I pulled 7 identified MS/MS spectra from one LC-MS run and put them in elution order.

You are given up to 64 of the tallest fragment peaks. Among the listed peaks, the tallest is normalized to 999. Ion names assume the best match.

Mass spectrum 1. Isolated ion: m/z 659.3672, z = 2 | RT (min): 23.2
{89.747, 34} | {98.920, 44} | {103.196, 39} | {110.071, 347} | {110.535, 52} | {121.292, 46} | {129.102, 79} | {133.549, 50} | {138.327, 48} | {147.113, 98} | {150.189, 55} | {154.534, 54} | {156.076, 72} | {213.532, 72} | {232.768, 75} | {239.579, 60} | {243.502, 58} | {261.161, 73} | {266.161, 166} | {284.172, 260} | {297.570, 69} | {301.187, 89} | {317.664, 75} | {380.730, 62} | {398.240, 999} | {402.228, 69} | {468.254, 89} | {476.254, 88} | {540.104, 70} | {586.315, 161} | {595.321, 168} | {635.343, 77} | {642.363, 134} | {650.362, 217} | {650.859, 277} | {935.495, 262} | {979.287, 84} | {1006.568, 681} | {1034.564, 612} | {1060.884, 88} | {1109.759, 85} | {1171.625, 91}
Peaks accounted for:
- imm. H, 110.071
- y1-H2O, 129.102
- y1, 147.113
- y2-H2O, 266.161
- y2, 284.172
- b7-H2O++, 402.228
- b8++, 468.254
- b10++, 586.315
- p-H2O++, 650.362
- p-NH3++, 650.859
- b8, 935.495
- a9, 1006.568
- b9, 1034.564
- b10, 1171.625
Candidate: RTYTISVNVHK
Confidence: good, 90%
Mods: none
Intensity explained: 54%
Observed mass: 1316.720 Da
Order not shown by the fragments: R1-N8

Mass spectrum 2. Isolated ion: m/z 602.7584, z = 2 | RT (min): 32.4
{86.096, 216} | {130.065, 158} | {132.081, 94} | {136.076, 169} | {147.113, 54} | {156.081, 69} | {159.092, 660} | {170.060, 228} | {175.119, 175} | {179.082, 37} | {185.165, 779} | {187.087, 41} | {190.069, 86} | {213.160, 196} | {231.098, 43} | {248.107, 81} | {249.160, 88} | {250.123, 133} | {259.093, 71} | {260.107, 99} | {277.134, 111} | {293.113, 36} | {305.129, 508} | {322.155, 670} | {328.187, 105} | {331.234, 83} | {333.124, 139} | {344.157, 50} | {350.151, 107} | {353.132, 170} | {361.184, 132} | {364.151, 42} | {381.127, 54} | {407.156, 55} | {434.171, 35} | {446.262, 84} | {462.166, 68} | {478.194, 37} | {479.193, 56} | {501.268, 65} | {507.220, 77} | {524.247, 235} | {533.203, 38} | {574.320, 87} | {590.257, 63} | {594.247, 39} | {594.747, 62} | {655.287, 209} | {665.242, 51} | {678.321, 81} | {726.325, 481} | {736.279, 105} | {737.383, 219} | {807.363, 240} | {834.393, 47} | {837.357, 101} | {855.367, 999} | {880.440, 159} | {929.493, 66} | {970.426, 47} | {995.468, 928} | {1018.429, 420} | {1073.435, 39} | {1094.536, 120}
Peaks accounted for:
- imm. Y, 136.076
- imm. W, 159.092
- y1, 175.119
- int. YE, 293.113
- a2, 322.155
- y3-NH3, 344.157
- b2, 350.151
- y3, 361.184
- int. YEA, 364.151
- b3, 479.193
- y4-NH3, 507.220
- y4, 524.247
- p-NH3++, 594.247
- y5, 655.287
- y6, 726.325
- y7-H2O, 837.357
- y7, 855.367
- y8, 1018.429
Candidate: WYEAMYGER
Confidence: firm, 99%
Mods: none
Intensity explained: 42%
Observed mass: 1203.502 Da
Order not shown by the fragments: G7-E8

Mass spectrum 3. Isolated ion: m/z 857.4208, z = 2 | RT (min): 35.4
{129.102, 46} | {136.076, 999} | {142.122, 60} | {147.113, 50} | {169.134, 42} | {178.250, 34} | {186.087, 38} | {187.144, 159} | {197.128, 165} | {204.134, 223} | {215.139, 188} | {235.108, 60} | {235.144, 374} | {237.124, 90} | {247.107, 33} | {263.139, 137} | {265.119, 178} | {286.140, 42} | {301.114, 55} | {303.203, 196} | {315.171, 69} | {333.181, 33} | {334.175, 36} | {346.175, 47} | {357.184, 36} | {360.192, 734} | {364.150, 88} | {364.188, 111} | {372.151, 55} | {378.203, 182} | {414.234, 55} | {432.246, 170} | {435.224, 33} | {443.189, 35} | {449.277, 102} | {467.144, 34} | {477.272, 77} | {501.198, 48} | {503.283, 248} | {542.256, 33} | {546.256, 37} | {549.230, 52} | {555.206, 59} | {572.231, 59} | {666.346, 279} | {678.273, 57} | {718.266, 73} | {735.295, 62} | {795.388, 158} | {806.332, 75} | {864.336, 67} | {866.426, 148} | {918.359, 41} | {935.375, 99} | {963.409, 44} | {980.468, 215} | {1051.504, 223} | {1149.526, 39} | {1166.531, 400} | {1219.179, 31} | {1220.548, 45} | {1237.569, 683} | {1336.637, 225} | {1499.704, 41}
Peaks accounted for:
- y1-H2O, 129.102
- imm. Y, 136.076
- y1, 147.113
- int. AN, 186.087
- a2, 187.144
- b2-H2O, 197.128
- y2, 204.134
- b2, 215.139
- int. YA, 235.108
- int. YV-CO, 235.144
- int. TY-CO, 237.124
- int. TY-H2O, 247.107
- int. YV, 263.139
- int. TY, 265.119
- int. VAD, 286.140
- int. DAN, 301.114
- y3, 303.203
- int. YVA, 334.175
- int. TYV-H2O, 346.175
- b3-H2O, 360.192
- int. AEY, 364.150
- int. TYV, 364.188
- int. ADAN, 372.151
- b3, 378.203
- y4-H2O, 414.234
- y4, 432.246
- int. TYVA, 435.224
- a4, 449.277
- b4, 477.272
- y5, 503.283
- y6, 666.346
- y7, 795.388
- y8, 866.426
- y9, 980.468
- y10, 1051.504
- y11, 1166.531
- y12-NH3, 1220.548
- y12, 1237.569
- y13, 1336.637
- y14, 1499.704
Candidate: LTYVADANAEYAEVGK
Confidence: firm, 99%
Mods: none
Intensity explained: 86%
Observed mass: 1712.827 Da
Order not shown by the fragments: L1-T2

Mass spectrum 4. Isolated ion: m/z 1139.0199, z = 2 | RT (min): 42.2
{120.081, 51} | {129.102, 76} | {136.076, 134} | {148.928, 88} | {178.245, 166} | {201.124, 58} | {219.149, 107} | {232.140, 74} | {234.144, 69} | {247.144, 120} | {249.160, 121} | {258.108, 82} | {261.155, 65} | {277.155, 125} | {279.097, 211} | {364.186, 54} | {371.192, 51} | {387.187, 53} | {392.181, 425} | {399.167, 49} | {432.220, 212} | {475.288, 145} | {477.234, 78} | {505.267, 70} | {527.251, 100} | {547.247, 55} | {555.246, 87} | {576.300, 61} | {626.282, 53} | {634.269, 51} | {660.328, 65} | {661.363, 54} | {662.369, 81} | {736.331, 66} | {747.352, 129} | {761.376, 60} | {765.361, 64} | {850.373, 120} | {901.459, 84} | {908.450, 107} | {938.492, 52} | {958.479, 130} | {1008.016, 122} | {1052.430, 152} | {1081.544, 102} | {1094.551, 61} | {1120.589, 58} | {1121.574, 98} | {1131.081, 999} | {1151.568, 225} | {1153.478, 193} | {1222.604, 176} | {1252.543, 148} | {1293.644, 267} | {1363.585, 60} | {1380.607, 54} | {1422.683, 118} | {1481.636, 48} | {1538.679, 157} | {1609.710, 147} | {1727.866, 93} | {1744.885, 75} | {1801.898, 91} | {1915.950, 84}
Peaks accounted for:
- y1-H2O, 129.102
- imm. Y, 136.076
- y2, 234.144
- b2, 279.097
- a3, 364.186
- b3, 392.181
- int. DLYI, 505.267
- a4, 527.251
- b4, 555.246
- y5, 576.300
- y6, 736.331
- y7, 850.373
- y9, 1052.430
- y10, 1153.478
- y11, 1252.543
- y12-NH3, 1363.585
- y12, 1380.607
- y14, 1538.679
- y15, 1609.710
Candidate: YDLYIAGTQVTSDNC[+57.0215]NDLSK
Confidence: firm, 99%
Mods: carbamidomethylation on C15
Intensity explained: 31%
Observed mass: 2276.025 Da
Order not shown by the fragments: Y1-D2, G7-T8, S12-D13, N16-L18, S19-K20

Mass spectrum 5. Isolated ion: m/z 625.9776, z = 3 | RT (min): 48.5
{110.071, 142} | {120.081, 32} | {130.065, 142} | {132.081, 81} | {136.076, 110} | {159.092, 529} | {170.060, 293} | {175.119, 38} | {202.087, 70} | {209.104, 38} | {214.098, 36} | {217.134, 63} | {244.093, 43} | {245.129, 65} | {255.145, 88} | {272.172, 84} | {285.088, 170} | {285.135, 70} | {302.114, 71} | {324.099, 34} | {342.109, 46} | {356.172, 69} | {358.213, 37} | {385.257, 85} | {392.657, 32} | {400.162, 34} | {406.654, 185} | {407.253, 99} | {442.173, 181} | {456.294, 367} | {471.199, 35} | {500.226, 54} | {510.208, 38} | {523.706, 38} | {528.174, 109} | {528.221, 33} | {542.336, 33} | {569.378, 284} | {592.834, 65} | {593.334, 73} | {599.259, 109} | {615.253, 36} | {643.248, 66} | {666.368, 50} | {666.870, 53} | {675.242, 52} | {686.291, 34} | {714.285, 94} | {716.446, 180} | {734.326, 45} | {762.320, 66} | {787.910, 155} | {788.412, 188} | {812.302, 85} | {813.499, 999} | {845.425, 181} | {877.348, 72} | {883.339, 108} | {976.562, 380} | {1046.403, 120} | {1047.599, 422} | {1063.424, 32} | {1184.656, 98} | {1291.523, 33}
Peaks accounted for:
- imm. H, 110.071
- imm. F, 120.081
- imm. Y, 136.076
- imm. W, 159.092
- y1, 175.119
- int. HA, 209.104
- int. PF-CO, 217.134
- int. DGA, 244.093
- int. PF, 245.129
- y2-NH3, 255.145
- y2, 272.172
- int. FH, 285.135
- b2, 302.114
- int. FHA, 356.172
- int. PFI, 358.213
- y3, 385.257
- int. DFH, 400.162
- y7++, 407.253
- y4, 456.294
- int. ADFH, 471.199
- int. PFIAL, 542.336
- y5, 569.378
- y10++, 592.834
- y10++ 13C, 593.334
- y11++, 666.368
- y11++ 13C, 666.870
- y6, 716.446
- y14++, 787.910
- y14++ 13C, 788.412
- y7, 813.499
- y15++, 845.425
- y8, 976.562
- y9, 1047.599
- b9, 1063.424
- y10, 1184.656
Candidate: WDGADFHAYPFIALPR
Confidence: firm, 99%
Mods: none
Intensity explained: 68%
Observed mass: 1874.911 Da
Order not shown by the fragments: G3-D5

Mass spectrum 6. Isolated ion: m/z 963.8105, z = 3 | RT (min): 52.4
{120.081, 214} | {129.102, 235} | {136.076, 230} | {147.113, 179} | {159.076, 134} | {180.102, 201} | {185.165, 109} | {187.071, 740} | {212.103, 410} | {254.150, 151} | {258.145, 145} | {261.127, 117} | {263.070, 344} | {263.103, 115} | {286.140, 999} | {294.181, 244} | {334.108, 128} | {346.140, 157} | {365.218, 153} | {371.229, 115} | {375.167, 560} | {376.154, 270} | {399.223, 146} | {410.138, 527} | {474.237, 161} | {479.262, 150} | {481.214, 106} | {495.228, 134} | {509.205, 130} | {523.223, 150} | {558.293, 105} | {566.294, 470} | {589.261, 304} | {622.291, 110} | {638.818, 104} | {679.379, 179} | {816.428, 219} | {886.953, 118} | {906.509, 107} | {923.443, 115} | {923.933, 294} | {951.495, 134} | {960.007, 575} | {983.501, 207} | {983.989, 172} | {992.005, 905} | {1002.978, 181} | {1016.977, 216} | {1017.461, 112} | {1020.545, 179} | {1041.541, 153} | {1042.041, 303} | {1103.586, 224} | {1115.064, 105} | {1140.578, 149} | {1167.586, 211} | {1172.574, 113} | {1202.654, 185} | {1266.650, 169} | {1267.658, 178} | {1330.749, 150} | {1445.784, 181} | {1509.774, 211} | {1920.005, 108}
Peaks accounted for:
- imm. F, 120.081
- y1-H2O, 129.102
- imm. Y, 136.076
- y1, 147.113
- a2, 159.076
- b2, 187.071
- int. PN, 212.103
- a3, 258.145
- int. IM[+15.9949], 261.127
- int. M[+15.9949]D, 263.070
- int. DF, 263.103
- b3, 286.140
- y2, 294.181
- y3, 365.218
- a4, 371.229
- int. PNY, 375.167
- int. IM[+15.9949]D, 376.154
- b4, 399.223
- int. M[+15.9949]DF, 410.138
- int. VPNY, 474.237
- y4, 479.262
- int. M[+15.9949]DFV, 509.205
- int. IM[+15.9949]DF, 523.223
- y5, 566.294
- int. PNYVD, 589.261
- y6, 679.379
- y8, 906.509
- y17-CH4SO++, 960.007
- y17-NH3++, 983.501
- y17++, 992.005
- y9, 1020.545
- y18++, 1041.541
- y18++ 13C, 1042.041
- y10-CH4SO, 1103.586
- y19++, 1115.064
- y10, 1167.586
- y20++, 1172.574
- y11-CH4SO, 1202.654
- y11, 1266.650
- y11 13C, 1267.658
- y12-CH4SO, 1330.749
- y13-CH4SO, 1445.784
- y13, 1509.774
Candidate: GEVIM[+15.9949]DFVPNYVDKVM[+15.9949]NNLLSNAFK
Confidence: firm, 99%
Mods: oxidation on M5 and oxidation on M16
Intensity explained: 79%
Observed mass: 2888.410 Da
Order not shown by the fragments: G1-E2, P9-V12, D13-K14, N18-L19

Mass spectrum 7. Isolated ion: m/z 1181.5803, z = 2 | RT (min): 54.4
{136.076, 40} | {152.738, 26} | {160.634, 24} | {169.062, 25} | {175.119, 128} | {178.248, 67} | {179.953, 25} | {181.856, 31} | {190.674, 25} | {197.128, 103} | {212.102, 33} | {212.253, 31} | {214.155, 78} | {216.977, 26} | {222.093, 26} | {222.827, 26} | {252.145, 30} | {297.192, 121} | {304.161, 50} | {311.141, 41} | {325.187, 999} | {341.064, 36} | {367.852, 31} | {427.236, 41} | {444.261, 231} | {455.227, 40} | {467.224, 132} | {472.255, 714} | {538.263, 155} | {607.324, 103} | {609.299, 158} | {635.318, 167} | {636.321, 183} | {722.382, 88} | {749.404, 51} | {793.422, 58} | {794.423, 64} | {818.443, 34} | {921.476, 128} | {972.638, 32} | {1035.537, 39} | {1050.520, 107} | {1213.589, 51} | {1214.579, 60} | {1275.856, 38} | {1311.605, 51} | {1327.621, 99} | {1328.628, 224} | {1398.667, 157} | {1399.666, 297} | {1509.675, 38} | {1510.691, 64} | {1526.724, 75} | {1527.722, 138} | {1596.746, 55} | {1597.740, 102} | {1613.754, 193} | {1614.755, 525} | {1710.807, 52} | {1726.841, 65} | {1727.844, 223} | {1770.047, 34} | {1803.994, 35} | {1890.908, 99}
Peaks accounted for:
- imm. Y, 136.076
- y1, 175.119
- b2-CH4SO, 212.102
- y3, 467.224
- y4, 538.263
- y5, 635.318
- b11, 1399.666
- b13-H2O, 1596.746
- b13-NH3, 1597.740
- b13, 1614.755
- b14-NH3, 1710.807
- b14, 1727.844
Candidate: QM[+15.9949]RHNPFSAWKNTLPAEYR
Confidence: good, 90%
Mods: oxidation on M2
Intensity explained: 26%
Observed mass: 2361.146 Da
Order not shown by the fragments: Q1-K11, N12-T13, E17-Y18

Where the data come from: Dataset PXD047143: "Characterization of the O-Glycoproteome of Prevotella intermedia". Organism: Prevotella intermedia ATCC 25611 = DSM 20706. Experimental condition: strain: ATCC 25611. Proteolysis: trypsin. The instrument in this experiment was Orbitrap Fusion Lumos.